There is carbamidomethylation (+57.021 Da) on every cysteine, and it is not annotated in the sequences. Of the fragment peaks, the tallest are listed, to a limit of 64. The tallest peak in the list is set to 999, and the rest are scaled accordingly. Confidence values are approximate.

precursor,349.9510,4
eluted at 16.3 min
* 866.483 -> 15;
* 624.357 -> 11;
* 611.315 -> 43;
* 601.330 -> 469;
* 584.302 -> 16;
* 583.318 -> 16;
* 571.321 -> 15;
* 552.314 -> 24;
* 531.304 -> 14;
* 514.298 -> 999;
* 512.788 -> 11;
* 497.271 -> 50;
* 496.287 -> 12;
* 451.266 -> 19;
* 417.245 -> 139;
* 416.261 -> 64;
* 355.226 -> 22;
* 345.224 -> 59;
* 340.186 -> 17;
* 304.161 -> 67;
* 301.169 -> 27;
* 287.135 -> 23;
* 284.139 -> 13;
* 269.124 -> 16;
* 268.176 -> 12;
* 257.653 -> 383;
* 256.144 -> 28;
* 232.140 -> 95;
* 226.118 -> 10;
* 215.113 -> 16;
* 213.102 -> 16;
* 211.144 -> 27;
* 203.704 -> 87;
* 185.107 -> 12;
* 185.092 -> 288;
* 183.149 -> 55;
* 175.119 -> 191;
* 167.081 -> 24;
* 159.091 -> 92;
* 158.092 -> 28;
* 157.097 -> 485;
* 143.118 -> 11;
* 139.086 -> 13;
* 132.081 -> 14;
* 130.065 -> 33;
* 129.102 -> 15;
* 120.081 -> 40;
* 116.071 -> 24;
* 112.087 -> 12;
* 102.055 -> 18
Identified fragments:
102.055  imm E
112.087  imm R-NH3
158.092  y1-NH3
159.091  imm W
175.119  y1
215.113  y2-NH3
232.140  y2
268.176  b2-NH3
345.224  y3
531.304  y4
624.357  b6
866.483  b8
Suggested sequence: KRPGQGLEWIGR
Confidence: 75%
Alternatives: QRPGKGLEWIGR, 15%
Measured neutral mass: 1395.775 Da

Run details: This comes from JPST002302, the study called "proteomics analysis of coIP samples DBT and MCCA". The sample analysed here came from Mus musculus. The sample: treatment: IgG control pull-down. Cleavage enzyme: trypsin. Fragment spectra were generated by HCD and measured on Q Exactive.